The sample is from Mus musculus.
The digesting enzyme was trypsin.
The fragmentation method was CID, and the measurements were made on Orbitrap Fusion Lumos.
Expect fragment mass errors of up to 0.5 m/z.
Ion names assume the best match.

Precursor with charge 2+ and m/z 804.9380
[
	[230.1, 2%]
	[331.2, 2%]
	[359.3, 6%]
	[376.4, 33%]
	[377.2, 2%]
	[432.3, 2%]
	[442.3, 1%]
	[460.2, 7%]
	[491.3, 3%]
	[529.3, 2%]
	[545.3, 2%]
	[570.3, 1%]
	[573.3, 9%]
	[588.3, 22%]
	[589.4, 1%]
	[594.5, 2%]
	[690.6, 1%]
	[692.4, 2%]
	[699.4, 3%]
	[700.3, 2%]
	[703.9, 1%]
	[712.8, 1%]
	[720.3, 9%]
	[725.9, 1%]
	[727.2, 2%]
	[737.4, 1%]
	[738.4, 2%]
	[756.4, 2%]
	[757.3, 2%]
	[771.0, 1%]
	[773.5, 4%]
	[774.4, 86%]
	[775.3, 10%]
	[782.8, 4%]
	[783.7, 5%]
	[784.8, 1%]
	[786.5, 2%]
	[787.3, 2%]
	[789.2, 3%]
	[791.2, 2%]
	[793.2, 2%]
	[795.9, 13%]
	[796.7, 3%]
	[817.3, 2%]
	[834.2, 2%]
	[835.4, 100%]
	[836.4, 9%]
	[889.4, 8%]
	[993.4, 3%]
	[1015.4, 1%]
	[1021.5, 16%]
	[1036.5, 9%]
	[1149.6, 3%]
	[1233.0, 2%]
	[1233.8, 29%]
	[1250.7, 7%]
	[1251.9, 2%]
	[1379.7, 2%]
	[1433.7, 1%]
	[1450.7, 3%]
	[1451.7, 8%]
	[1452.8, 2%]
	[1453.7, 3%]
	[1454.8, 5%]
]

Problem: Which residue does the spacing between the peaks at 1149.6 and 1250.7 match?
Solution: Gap 101.1: threonine (T), residue mass 101.0.

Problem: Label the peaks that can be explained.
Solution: [(376.4, "y1 +K(tmt)"), (491.3, "y2 +D"), (588.3, "y3 +P"), (774.4, "y4 +W"), (889.4, "y5 +D"), (1036.5, "y6 +F"), (1149.6, "y7 +L"), (1250.7, "y8 +T"), (460.2, "b2 +(tmt)-ET"), (573.3, "b3 +L"), (720.3, "b4 +F"), (835.4, "b5 +D"), (1021.5, "b6 +W"), (331.2, "a1"), (545.3, "a3"), (1233.8, "b8 or y8-NH3"), (795.9, "precursor-H2O^2"), (377.2, "y1 M+1"), (589.4, "y3 M+1"), (775.3, "y4 M+1"), (836.4, "b5 M+1")]

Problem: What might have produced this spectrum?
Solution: (tmt)-ETLFDWPDK(tmt) - firm, 99%

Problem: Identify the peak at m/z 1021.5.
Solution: m/z 1021.5 represents b6, namely the first 6 residues (ETLFDW), charge 1+.

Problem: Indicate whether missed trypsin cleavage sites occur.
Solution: The peptide contains none.

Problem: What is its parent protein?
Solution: Cysteine dioxygenase type 1 (Cdo1, P60334), residues 104 to 112.